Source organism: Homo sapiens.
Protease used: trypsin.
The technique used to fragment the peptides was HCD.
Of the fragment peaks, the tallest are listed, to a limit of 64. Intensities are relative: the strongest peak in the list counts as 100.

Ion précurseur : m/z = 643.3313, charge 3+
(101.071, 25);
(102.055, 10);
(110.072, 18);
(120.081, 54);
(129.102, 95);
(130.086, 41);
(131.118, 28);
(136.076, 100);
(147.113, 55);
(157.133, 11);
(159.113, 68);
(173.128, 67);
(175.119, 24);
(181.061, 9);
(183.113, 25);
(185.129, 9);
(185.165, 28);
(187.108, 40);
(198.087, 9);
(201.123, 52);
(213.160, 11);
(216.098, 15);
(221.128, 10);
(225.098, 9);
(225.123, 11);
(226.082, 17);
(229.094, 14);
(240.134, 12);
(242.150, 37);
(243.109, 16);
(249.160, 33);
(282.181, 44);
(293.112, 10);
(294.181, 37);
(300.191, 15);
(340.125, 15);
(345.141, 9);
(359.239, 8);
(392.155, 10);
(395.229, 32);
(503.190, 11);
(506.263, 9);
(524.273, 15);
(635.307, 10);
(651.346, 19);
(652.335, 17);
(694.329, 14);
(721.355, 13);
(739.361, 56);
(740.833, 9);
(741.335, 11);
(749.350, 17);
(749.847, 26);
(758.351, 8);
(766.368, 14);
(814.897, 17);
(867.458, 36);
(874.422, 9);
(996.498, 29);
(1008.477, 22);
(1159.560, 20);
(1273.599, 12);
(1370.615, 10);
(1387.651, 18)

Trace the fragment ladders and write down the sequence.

The neutral mass is 1926.972 Da for the 3+ precursor at m/z 643.3313.

y ions, from the C-terminus, starting at water plus a proton (19.018):
y1 147.113: +128.095 = K
y2 294.181: +147.068 = F
y3 395.229: +101.048 = T
y4 524.273: +129.044 = E
y5 652.335: +128.062 = Q
y6 739.361: +87.026 = S
y7 867.458: +128.097 = K
y8 996.498: +129.040 = E
y9 1159.560: +163.062 = Y
y10 1273.599: +114.039 = N
y11 1387.651: +114.052 = N
Subtract the last y ion from the whole peptide (MH+): 540.33 = an unresolved gap

From a start of one proton (1.007), the b ions read from the N-terminal end:
b2 201.123: +200.116 = a mass that would fit L/I + S, or T + V
b3 300.191: +99.068 = V

b 300.191 plus y 1387.651 differs from the neutral mass plus two protons by 241.14 = a mass that would fit L/I + Q

The steps fix <gap 200.116>V<gap 241.14>NNYEKSQETFK, where a mass stands for residues that they leave open.

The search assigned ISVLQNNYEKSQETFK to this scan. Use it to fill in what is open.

The gap of 200.116 is IS, calculated 200.116.
The gap of 241.14 is LQ, calculated 241.143.
The peptide's calculated mass is 1926.969 Da.

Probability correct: 99%
Annotation: 147.113: y1 | 294.181: y2 | 395.229: y3 | 524.273: y4 | 652.335: y5 | 739.361: y6 | 867.458: y7 | 996.498: y8 | 1159.560: y9 | 1273.599: y10 | 1387.651: y11 | 694.329: y11(2+) | 758.351: y12(2+) | 814.897: y13(2+) | 201.123: b2 | 300.191: b3 | 129.102: y1-H2O | 130.086: y1-NH3 | 506.263: y4-H2O | 635.307: y5-NH3 | 721.355: y6-H2O | 1370.615: y11-NH3 | 749.350: y12-H2O(2+) | 749.847: y12-NH3(2+) | 183.113: b2-H2O | 282.181: b3-H2O | 173.128: a2 | 159.113: internal SV-CO | 185.165: internal VL-CO | 187.108: internal SV | 198.087: internal SQ-H2O | 213.160: internal VL | 216.098: internal SQ | 229.094: internal NN | 242.150: internal LQ | 243.109: internal QN | 293.112: internal YE | 345.141: internal SQE | 392.155: internal NNY | 101.071: imm Q | 102.055: imm E | 120.081: imm F | 136.076: imm Y